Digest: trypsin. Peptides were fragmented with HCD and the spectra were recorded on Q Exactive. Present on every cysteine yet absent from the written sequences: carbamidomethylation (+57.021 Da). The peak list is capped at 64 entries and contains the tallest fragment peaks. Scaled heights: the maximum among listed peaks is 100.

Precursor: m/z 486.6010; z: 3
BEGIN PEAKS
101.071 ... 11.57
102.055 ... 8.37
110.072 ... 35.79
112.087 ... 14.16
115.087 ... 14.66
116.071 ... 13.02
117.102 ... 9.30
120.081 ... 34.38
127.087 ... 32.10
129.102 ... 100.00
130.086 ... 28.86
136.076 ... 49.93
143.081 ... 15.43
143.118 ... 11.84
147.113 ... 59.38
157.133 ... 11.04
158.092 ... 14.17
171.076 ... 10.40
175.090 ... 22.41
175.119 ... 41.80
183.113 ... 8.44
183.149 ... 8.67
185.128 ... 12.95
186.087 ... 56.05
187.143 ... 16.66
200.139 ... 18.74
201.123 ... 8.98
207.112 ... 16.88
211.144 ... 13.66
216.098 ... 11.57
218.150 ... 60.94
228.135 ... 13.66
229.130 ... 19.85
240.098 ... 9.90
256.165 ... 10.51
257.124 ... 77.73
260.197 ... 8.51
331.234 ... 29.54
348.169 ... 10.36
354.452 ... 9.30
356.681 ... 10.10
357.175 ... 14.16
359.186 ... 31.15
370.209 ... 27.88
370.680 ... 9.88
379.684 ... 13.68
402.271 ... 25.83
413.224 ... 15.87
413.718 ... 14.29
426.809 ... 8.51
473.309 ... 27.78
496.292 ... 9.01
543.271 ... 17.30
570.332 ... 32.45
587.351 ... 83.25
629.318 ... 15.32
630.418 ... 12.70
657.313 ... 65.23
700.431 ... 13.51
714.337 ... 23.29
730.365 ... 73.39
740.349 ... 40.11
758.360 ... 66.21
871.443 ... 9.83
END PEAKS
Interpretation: AMRPSNTLNAAIAK (confidence 99%)
Precursor error: -0.6 ppm
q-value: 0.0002
Assignments:
m/z 147.113: y1
m/z 218.150: y2
m/z 331.234: y3
m/z 402.271: y4
m/z 473.309: y5
m/z 587.351: y6
m/z 700.431: y7
m/z 359.186: b3
m/z 543.271: b5
m/z 657.313: b6
m/z 758.360: b7
m/z 379.684: b7 2+
m/z 871.443: b8
m/z 129.102: y1-H2O
m/z 130.086: y1-NH3
m/z 200.139: y2-H2O
m/z 201.123: y2-NH3
m/z 740.349: b7-H2O
m/z 370.680: b7-H2O 2+
m/z 175.090: a2
m/z 629.318: a6
m/z 730.365: a7
m/z 256.165: AAI internal
m/z 257.124: NAA internal
m/z 370.209: LNAA internal
m/z 112.087: imm(R-NH3)